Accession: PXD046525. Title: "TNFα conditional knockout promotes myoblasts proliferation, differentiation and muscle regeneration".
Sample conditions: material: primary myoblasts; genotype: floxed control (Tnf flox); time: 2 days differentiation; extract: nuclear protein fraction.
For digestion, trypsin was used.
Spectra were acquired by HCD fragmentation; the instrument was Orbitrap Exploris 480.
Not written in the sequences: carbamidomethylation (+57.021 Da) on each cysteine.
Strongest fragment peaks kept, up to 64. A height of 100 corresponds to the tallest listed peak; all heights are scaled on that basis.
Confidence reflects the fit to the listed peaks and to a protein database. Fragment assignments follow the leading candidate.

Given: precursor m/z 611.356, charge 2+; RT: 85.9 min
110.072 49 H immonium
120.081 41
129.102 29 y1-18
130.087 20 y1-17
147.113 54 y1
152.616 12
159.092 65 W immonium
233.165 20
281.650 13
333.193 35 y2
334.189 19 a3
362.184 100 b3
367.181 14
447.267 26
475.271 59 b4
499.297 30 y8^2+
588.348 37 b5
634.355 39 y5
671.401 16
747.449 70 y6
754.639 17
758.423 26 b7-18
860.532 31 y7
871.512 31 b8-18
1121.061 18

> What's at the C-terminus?
It is lysine (K).

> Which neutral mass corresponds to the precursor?
Mass (neutral) 1220.697 Da, computed as (m/z − 1.00728) × 2.

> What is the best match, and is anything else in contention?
{"(pyro)-QLHLLTSLWK": "99%"}

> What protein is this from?
3'-5' exoribonuclease HELZ2 (Helz2, E9QAM5), residues 1826 to 1835; number of other genes with the same peptide: 1.